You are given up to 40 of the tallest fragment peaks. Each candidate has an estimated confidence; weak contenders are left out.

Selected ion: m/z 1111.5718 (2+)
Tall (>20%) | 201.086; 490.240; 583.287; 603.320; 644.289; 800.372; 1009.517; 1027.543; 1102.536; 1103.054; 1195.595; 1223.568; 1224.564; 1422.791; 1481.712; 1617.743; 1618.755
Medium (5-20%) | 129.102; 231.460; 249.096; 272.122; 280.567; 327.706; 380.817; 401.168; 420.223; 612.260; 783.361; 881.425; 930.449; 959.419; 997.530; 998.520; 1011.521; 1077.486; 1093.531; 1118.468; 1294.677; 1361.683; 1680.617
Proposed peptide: AEAEKDGVKVPTTLAEYC[Carbamidomethyl]IK (confidence 0.99)
Mods: carbamidomethylation on C18
Molecular formula: C97H160N24O33S
Calculated mass: 2221.1300 Da
Precursor error: -0.4 ppm
Share of listed intensity explained: 46%
Cleavages seen: 10 of 19
Order taken from the database: A1-E2, K5-D6, G7-V8, P11-L14, A15-E16, C18-K20
Peak labels: 420.223 -> y3 | 583.287 -> y4 | 783.361 -> y6 | 1195.595 -> y10 | 1294.677 -> y11 | 1422.791 -> y12 | 1011.521 -> y18(2+) | 201.086 -> b2 | 272.122 -> b3 | 401.168 -> b4 | 644.289 -> b6 | 800.372 -> b8 | 1027.543 -> b10 | 129.102 -> y1-H2O | 1009.517 -> b10-H2O | 1103.054 -> precursor-NH3(2+)

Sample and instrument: Sample details: run type: standard. The fragmentation method was HCD. The sample consists of synthetic peptides.